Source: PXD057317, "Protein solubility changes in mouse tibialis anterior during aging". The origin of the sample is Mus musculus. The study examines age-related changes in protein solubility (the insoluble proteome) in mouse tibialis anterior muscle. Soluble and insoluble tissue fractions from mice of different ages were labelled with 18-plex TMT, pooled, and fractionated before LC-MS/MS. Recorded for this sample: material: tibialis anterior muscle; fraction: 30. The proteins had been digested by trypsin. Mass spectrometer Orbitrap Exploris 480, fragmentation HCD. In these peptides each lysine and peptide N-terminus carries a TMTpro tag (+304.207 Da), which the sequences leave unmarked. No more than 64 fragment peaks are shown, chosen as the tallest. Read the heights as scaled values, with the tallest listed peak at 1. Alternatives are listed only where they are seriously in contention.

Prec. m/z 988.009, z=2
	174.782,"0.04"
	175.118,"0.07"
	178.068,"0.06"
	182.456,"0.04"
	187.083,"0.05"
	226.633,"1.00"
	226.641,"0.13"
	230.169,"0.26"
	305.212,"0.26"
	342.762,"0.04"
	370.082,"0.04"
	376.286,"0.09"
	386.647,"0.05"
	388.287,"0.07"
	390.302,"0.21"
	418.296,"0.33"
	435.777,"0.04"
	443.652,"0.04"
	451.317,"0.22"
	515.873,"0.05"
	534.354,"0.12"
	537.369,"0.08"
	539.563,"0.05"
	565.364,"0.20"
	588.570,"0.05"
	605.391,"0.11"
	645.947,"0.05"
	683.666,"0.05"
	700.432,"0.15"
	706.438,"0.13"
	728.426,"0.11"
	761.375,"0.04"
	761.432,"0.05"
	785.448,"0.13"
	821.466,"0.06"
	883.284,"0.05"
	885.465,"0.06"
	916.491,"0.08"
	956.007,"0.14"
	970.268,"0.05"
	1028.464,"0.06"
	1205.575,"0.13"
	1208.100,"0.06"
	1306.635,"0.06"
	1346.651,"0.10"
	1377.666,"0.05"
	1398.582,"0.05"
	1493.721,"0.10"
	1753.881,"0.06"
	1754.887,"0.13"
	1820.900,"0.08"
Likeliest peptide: LFYGMSSDTAM(ox)K, probability 0.99
PTMs: oxidation on M11 | Monoisotopic mass: 1974.0088 Da | Matched intensity: 49% | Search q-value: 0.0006
Peak annotations: 305.212: tag ion | 390.302: a1 | 418.296: b1 | 451.317: y1 | 534.354: y2-CH4SO | 537.369: a2 | 565.364: b2 | 605.391: y3-CH4SO | 700.432: a3 | 706.438: y4-CH4SO | 728.426: b3 | 785.448: b4 | 821.466: y5-CH4SO | 885.465: y5 | 916.491: b5 | 956.007: precursor-CH4SO++ | 1205.575: b8 | 1306.635: b9 | 1346.651: y10-CH4SO | 1377.666: b10 | 1493.721: y11-CH4SO